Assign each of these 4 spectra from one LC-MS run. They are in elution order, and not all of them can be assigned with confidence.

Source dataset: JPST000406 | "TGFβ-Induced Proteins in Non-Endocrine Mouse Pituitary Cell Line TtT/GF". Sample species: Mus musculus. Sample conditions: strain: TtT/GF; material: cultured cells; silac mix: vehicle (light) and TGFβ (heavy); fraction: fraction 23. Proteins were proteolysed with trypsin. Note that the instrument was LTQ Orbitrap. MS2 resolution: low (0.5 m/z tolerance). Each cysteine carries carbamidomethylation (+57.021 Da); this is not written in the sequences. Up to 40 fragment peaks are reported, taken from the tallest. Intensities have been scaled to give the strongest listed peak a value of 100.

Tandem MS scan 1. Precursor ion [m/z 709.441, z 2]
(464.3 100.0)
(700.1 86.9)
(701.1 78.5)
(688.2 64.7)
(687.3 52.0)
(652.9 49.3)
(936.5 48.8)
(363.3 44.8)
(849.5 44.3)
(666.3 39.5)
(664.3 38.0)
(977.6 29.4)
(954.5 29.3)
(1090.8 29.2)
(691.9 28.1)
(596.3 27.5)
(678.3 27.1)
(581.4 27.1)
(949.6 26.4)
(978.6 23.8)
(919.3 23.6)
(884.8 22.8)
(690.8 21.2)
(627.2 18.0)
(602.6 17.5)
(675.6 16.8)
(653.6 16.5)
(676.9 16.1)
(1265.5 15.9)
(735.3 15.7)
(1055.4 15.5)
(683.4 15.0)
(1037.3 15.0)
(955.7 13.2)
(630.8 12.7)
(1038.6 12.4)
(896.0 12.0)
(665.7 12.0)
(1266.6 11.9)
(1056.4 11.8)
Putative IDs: {"ITILQNASITPIK(+6)": "almost certain"}
Labelled peaks:
y3 +PIK(+6) 363.3
y4 +T 464.3
y6 +SI 664.3
y7 +A 735.3
y8 +N 849.5
y9 +Q 977.6
y10 +L 1090.8
y11^2+ +I 602.6
y12^2+ +T 652.9
b6 683.4
b9 +ASI 954.5
b10 +T 1055.4
b9-18 936.5
b10-17 1038.6
precursor-18^2+ 700.1
b9 isotope 955.7
b10 isotope 1056.4

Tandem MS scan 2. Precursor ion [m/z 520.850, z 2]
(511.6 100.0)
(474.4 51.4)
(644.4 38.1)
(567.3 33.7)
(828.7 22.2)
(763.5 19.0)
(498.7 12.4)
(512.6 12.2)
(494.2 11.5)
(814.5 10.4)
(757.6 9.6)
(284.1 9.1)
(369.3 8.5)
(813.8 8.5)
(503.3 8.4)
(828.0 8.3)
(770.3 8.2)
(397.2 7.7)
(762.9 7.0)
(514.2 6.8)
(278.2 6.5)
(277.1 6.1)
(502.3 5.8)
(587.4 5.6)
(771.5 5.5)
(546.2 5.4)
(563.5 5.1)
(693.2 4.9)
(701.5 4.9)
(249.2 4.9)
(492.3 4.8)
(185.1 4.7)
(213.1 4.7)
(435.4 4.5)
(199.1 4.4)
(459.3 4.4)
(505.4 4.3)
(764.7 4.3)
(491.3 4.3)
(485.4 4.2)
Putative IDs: {"VIALGLPVPR(+6)": "almost certain"}
Labelled peaks:
y2 +PR(+6) 278.2
y4 +PV 474.4
y5 +L 587.4
y6 +G 644.4
y7 +L 757.6
y8 +A 828.7
b2 +VI 213.1
b3 +A 284.1
b4 +L 397.2
b6 +GL 567.3
b8 +PV 763.5
a2 185.1
a4 369.3
precursor-18^2+ 511.6
b8 isotope 764.7

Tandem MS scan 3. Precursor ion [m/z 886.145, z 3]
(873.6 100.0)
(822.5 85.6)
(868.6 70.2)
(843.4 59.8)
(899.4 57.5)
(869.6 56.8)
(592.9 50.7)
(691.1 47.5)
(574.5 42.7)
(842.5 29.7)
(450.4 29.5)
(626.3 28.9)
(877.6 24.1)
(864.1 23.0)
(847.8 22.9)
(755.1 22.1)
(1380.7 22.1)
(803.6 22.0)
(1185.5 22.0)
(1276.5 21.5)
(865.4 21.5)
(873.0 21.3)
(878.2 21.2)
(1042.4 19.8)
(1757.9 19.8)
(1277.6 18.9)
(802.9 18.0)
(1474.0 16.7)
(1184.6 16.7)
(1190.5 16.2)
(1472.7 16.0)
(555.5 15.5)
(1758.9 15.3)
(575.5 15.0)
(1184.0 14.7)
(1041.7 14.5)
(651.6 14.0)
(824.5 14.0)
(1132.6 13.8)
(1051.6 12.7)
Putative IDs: {"AVQGGAAAPVVGAVQPVPGMPPMPQAPR(+6)": "highly likely"}
Labelled peaks:
y8 899.4
y8^2+ 450.4
y11 +PGM 1184.6
y11^2+ 592.9
y13 +PV 1380.7
y13^2+ 691.1
y14^2+ +Q 755.1
y17^2+ +GAV 868.6
y21^2+ 1051.6
b7 555.5
b8 +A 626.3
b10 +PV 822.5
b15 1276.5
b17 +PV 1472.7
b20 +PGM 1757.9
b23^2+ +PPM 1042.4
b26^2+ +PQA 1190.5
y5 or b14^2+ 574.5
b15 isotope 1277.6
b20 isotope 1758.9

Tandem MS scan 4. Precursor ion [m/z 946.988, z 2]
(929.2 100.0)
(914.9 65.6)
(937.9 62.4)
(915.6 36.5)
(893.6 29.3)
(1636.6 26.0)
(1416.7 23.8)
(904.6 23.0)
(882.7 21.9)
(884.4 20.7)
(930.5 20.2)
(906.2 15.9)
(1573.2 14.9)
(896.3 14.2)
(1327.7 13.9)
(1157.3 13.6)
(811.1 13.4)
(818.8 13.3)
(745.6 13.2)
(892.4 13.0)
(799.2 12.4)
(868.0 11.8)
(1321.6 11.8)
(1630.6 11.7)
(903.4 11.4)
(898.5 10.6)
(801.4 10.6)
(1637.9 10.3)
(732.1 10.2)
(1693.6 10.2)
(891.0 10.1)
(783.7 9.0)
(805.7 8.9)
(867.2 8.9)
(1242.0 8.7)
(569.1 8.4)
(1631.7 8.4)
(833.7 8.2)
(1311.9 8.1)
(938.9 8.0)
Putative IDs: {"AGKPVICATQM(ox)LESMIK": "less likely", "SSR(+6)HM(ox)R(+6)LTPASLMDEK(+6)": "less likely"}
The evidence is split between these peptides.
Labelled peaks under the best match:
y11 1327.7
y14 +PVI 1636.6
y14^2+ 818.8
b9 898.5
precursor-18^2+ 937.9